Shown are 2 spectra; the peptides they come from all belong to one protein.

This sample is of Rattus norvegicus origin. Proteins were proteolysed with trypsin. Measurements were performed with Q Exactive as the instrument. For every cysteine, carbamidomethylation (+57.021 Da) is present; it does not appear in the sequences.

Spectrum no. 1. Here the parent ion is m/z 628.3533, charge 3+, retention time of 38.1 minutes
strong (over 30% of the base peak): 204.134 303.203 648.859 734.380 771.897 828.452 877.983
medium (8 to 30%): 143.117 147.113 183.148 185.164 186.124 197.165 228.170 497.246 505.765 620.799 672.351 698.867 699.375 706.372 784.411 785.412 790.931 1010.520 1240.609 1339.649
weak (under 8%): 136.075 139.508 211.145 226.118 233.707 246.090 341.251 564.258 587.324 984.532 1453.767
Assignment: KVLMDGVRPSSPEALVGK
ID confidence: firm
Ions assigned: y1 147.113, y2-H2O 186.124, y2 204.134, b2-NH3 211.145, b2 228.170, y3 303.203, b3 341.251, b5 587.324, y13^2 648.859, b13^2 698.867, y14^2 706.372, b14^2 734.380, y15^2 771.897, b15^2 790.931, y16^2 828.452, y17^2 877.983, y10 984.532

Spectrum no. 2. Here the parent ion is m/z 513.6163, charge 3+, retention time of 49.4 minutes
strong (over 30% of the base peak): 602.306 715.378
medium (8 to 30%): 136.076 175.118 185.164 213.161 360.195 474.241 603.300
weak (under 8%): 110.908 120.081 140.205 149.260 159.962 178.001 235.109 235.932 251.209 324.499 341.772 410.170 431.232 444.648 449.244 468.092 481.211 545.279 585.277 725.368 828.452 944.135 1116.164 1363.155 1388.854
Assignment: LVAYYTLIGANGQR
ID confidence: firm
Ions assigned: immonium Y 136.076, y1 175.118, a2 185.164, b2 213.161, int AY 235.109, y3 360.195, y4 474.241, y5 545.279, y6-NH3 585.277, y6 602.306, y7 715.378

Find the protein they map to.
Complement C3 (C3, P01026).